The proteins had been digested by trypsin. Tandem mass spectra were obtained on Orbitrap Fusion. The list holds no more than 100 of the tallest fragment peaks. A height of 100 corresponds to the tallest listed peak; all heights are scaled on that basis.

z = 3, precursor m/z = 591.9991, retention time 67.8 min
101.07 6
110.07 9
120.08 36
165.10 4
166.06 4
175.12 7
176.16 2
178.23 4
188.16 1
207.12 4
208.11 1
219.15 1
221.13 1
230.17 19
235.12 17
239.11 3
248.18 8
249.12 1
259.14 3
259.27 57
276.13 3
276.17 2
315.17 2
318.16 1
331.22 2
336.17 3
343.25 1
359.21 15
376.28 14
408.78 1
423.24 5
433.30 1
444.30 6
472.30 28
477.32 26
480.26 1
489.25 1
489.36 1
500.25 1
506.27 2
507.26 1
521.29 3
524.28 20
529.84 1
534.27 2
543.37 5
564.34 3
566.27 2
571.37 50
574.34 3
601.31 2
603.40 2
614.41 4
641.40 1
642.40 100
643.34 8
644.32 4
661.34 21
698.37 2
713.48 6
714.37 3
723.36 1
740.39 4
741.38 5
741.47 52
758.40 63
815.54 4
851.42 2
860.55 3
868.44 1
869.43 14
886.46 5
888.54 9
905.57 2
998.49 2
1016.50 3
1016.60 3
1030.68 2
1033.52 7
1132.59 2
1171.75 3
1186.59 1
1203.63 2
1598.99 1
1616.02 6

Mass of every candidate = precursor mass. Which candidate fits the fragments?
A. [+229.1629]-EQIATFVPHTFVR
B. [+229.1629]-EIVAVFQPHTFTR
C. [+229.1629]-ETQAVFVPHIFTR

B; [+229.1629]-EIVAVFQPHTFTR. Tally of matched b and y ions: 2 for A, 17 for B and 4 for C.

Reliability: very high, 99%
Assigned peaks: 642.40 b4; 758.40 y6; 741.47 b5; 571.37 b3; 120.08 F immonium; 472.30 b2; 661.34 y5; 524.28 y4; 230.17 tag ion; 235.12 int(PH); 359.21 b1; 869.43 y7-NH3; 888.54 b6; 110.07 H immonium; 643.34 y5-H2O; 175.12 y1; 1033.52 y8; 444.30 a2; 713.48 a5; 101.07 Q immonium; 423.24 y3; 543.37 a3; 886.46 y7; 207.12 int(PH-CO); 644.32 y5-NH3; 614.41 a4; 740.39 y6-H2O; 239.11 int(HT); 276.13 int(FQ); 259.14 y2-NH3; 336.17 int(PHT); 1016.60 b7; 1016.50 y8-NH3; 860.55 a6; 331.22 a1; 1203.63 y10; 506.27 y4-H2O; 276.17 y2; 1132.59 y9; 507.26 y4-NH3; 249.12 int(TF); 868.44 y7-H2O; 221.13 int(TF-CO); 1186.59 y10-NH3; 318.16 int(PHT-H2O)